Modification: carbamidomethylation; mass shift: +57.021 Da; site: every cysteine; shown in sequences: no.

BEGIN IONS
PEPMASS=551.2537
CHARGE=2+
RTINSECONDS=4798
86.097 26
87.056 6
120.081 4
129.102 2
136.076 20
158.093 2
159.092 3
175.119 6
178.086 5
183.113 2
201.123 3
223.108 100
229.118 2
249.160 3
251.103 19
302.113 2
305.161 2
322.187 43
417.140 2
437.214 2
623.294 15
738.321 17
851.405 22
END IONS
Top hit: SYLDWDFR
Conf.: 99%
Mods: none
Molecular formula: C52H68N12O15
Cleavages seen: 6 of 7
Residues whose order the peaks leave open: S1-Y2
Interpreted peaks:
  175.12 y1
  322.19 y2
  437.21 y3
  623.29 y4
  738.32 y5
  851.41 y6
  251.10 b2
  158.09 y1-NH3
  305.16 y2-NH3
  223.11 a2
  201.12 int LD-CO
  229.12 int LD
  302.11 int DW
  417.14 int DWD
  86.10 imm L/I
  120.08 imm F
  136.08 imm Y
  159.09 imm W

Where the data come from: Enzyme: trypsin. Spectrometer: Q Exactive.